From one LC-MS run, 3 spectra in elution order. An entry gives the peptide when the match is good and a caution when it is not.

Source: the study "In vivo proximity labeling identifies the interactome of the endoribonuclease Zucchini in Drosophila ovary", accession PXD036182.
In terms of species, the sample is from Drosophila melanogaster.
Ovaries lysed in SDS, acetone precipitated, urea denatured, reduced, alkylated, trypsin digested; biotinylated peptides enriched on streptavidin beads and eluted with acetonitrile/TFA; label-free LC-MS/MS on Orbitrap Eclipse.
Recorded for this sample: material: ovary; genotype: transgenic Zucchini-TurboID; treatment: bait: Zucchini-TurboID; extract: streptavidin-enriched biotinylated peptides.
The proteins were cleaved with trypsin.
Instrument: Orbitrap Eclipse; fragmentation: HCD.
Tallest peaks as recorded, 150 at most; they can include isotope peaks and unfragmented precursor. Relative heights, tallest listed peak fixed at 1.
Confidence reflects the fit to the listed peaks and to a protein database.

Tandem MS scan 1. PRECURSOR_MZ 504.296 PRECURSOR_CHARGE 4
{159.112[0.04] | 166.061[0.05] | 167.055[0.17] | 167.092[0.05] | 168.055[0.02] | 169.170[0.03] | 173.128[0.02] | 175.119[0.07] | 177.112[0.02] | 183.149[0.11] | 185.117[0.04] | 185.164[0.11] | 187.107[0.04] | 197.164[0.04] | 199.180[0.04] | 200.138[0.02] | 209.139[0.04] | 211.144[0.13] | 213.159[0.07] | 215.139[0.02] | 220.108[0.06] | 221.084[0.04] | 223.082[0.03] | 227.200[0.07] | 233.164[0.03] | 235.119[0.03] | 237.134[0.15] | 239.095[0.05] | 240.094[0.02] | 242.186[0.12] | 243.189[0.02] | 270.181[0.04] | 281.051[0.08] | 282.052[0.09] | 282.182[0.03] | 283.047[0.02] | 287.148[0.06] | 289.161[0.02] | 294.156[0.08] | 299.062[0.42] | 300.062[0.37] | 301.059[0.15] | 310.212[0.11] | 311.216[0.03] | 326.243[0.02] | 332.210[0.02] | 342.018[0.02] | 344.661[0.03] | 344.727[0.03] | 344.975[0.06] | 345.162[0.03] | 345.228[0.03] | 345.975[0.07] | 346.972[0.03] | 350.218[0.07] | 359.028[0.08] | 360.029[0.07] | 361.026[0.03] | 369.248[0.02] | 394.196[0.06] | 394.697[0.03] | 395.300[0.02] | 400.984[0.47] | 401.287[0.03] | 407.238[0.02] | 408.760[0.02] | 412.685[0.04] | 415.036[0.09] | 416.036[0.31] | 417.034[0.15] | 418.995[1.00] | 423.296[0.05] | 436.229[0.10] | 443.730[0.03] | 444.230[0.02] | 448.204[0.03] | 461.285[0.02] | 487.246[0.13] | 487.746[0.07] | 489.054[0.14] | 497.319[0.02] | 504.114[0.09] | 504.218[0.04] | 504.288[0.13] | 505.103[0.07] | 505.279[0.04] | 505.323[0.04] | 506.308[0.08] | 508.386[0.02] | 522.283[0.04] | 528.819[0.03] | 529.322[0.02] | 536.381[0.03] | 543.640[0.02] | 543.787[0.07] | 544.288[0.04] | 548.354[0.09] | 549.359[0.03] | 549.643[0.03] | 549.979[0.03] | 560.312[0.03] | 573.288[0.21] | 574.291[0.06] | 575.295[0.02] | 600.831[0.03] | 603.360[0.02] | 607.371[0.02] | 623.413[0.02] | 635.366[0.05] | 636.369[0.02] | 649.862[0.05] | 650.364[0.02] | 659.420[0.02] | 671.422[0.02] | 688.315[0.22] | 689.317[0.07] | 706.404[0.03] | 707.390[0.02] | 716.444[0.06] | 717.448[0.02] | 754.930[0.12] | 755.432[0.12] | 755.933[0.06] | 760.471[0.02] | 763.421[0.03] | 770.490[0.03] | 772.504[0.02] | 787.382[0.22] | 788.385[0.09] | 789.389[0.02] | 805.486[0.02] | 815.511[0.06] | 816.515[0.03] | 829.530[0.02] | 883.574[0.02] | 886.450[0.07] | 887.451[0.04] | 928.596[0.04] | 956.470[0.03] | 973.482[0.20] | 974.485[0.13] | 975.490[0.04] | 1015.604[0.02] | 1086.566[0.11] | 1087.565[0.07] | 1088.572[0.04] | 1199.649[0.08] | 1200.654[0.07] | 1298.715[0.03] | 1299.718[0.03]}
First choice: (+57.02)-VIVHPLVLLSVVDHFNR
Estimated probability: 50%
Could also be: VIVH(+57.02)PLVLLSVVDHFNR 20%; something else 30%
Precursor neutral mass: 2013.155 Da
Ions assigned for the leading candidate:
  175.119 y1
  289.161 y2
  436.229 y3
  573.288 y4
  287.148 y4 2+
  688.315 y5
  344.661 y5 2+
  787.382 y6
  394.196 y6 2+
  886.450 y7
  443.730 y7 2+
  973.482 y8
  487.246 y8 2+
  1086.566 y9
  543.787 y9 2+
  1199.649 y10
  1298.715 y11
  649.862 y11 2+
  706.404 y12 2+
  754.930 y13 2+
  270.181 b2
  369.248 b3
  506.308 b4
  603.360 b5
  716.444 b6
  815.511 b7
  928.596 b8
  242.186 a2
  310.212 PLV internal
  326.243 LVL internal
  350.218 IVH internal
  423.296 PLVL internal
  536.381 PLVLL internal
  623.413 PLVLLS internal
  243.189 a2 isotope
  311.216 PLV internal isotope
  394.697 y6 2+ isotope
  444.230 y7 2+ isotope
  487.746 y8 2+ isotope
  544.288 y9 2+ isotope
  574.291 y4 isotope
  575.295 y4 2nd isotope
  650.364 y11 2+ isotope
  689.317 y5 isotope
  717.448 b6 isotope
  755.432 y13 2+ isotope
  755.933 y13 2+ 2nd isotope
  788.385 y6 isotope
  789.389 y6 2nd isotope
  816.515 b7 isotope
  887.451 y7 isotope
  974.485 y8 isotope
  975.490 y8 2nd isotope
  1087.565 y9 isotope
  1088.572 y9 2nd isotope
  1200.654 y10 isotope
  1299.718 y11 isotope

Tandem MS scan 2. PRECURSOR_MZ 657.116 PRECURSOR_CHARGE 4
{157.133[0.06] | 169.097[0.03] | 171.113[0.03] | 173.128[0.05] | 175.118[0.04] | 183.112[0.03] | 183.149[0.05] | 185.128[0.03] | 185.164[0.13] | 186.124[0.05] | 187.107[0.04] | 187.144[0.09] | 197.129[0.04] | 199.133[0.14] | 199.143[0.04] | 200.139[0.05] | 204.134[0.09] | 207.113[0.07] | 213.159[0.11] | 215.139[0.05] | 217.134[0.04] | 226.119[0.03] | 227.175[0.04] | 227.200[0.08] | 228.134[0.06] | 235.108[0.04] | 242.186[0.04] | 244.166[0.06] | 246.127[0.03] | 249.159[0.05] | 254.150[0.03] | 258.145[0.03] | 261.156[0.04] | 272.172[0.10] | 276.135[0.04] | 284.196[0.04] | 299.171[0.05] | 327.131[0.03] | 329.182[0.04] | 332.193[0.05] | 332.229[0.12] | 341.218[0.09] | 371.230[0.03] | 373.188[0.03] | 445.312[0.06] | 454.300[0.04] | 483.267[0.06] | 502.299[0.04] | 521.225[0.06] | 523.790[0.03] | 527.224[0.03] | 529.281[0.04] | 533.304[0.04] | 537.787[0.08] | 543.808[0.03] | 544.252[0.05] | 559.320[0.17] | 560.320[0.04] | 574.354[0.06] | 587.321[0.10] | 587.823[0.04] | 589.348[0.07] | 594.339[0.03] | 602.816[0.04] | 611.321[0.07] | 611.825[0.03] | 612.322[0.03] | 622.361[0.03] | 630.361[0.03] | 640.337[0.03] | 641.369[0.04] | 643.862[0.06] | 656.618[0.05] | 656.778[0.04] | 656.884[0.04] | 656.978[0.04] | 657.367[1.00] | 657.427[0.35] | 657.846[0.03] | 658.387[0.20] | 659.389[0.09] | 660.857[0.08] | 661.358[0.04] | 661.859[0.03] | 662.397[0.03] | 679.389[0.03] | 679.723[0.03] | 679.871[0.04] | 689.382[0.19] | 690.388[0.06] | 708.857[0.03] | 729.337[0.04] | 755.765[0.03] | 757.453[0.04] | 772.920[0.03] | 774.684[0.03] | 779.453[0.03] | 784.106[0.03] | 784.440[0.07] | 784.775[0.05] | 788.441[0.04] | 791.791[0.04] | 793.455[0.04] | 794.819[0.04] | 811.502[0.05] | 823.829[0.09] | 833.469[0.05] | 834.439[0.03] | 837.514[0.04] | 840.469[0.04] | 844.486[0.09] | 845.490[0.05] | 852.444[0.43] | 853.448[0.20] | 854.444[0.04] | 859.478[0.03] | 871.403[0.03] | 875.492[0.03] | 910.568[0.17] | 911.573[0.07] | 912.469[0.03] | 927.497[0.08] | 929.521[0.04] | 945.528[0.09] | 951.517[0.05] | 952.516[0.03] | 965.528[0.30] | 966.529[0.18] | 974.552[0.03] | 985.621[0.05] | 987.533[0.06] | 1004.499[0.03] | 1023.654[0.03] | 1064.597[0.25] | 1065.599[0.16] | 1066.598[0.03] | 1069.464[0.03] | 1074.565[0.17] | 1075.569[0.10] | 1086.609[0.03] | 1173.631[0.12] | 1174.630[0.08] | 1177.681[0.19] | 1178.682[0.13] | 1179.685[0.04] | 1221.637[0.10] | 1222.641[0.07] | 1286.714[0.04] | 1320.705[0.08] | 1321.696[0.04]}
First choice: GAFSNILRGTGGAFVLVLYDEIKK(+57.02)
Estimated probability: 40%
Could also be: something else 60%
Precursor neutral mass: 2624.435 Da
Ions assigned:
  204.134 y1
  332.229 y2
  445.312 y3
  574.354 y4
  689.382 y5
  852.444 y6
  965.528 y7
  483.267 y7 2+
  1064.597 y8
  1177.681 y9
  589.348 y9 2+
  679.389 y18 3+
  784.106 y21 3+
  276.135 b3
  859.478 b8
  1074.565 b11
  537.787 b11 2+
  186.124 y1-H2O
  187.107 y1-NH3
  834.439 y6-H2O
  630.361 y10-NH3 2+
  772.920 b16-NH3 2+
  341.218 NIL internal
  371.230 EIK internal
  521.225 LYDE internal
  679.723 y18 3+ isotope
  690.388 y5 isotope
  784.440 y21 3+ isotope
  784.775 y21 3+ 2nd isotope
  853.448 y6 isotope
  854.444 y6 2nd isotope
  966.529 y7 isotope
  1065.599 y8 isotope
  1066.598 y8 2nd isotope
  1075.569 b11 isotope
  1178.682 y9 isotope
  1179.685 y9 2nd isotope

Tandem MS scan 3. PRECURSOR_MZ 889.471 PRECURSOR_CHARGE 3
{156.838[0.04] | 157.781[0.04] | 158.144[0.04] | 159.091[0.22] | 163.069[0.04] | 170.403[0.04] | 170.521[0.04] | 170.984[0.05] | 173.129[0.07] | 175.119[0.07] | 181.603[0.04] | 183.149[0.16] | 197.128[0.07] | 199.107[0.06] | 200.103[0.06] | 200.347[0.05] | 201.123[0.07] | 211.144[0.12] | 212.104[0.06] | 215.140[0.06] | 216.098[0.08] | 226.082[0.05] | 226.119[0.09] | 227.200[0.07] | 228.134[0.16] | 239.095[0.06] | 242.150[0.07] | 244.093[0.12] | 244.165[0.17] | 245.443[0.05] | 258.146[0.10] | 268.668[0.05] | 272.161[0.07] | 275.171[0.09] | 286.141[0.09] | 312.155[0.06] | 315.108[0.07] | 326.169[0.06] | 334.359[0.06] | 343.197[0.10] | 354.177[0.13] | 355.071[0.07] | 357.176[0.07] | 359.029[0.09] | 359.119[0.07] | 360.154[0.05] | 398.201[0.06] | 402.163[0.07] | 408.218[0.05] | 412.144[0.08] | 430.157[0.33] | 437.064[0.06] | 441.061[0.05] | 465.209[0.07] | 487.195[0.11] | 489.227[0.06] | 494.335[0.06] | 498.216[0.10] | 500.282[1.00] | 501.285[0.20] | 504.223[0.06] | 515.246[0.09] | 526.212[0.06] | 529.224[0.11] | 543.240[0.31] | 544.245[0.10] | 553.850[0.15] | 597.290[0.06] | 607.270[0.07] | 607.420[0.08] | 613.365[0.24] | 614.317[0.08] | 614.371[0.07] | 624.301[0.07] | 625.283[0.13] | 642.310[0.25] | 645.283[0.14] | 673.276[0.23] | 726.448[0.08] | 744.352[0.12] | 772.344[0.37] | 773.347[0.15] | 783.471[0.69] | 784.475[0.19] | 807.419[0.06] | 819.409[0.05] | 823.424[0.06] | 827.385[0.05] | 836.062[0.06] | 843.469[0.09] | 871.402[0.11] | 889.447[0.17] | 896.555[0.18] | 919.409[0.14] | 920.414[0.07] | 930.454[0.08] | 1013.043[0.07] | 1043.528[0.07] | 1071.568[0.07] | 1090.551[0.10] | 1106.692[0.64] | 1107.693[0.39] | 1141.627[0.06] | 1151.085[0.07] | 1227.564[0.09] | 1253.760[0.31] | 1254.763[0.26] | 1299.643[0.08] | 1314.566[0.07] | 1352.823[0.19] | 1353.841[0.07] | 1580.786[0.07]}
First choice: ADNEIVPASC(+57.02)AWVFPLLGILPQQK
Estimated probability: 99%
Could also be: -
Taxon: Drosophila melanogaster; Precursor neutral mass: 2665.391 Da; Peptide ends: one end was not made by the enzyme; Residues whose order the peaks leave open: A1-E4, P7-W12, P15-L16, P21-Q22, Q23-K24
Ions assigned:
  275.171 y2
  500.282 y4
  613.365 y5
  726.448 y6
  783.471 y7
  896.555 y8
  1106.692 y10
  553.850 y10 2+
  1253.760 y11
  1352.823 y12
  1013.043 y18 2+
  430.157 b4
  543.240 b5
  642.310 b6
  1314.566 b12
  258.146 y2-NH3
  412.144 b4-H2O
  526.212 b5-NH3
  624.301 b6-H2O
  625.283 b6-NH3
  402.163 a4
  515.246 a5
  614.317 a6
  183.149 PL-CO internal
  197.128 VP internal
  211.144 PL internal
  216.098 NE-CO internal
  226.082 NE-H2O internal
  226.119 PQ internal
  244.093 NE internal
  354.177 PQQ internal
  357.176 NEI internal
  359.119 DNE internal
  487.195 PASC(+57.02)A internal
  494.335 PLLGI internal
  607.420 PLLGIL internal
  673.276 PASC(+57.02)AW internal
  159.091 immonium W
  501.285 y4 isotope
  544.245 b5 isotope
  614.371 y5 isotope
  784.475 y7 isotope
  1107.693 y10 isotope
  1254.763 y11 isotope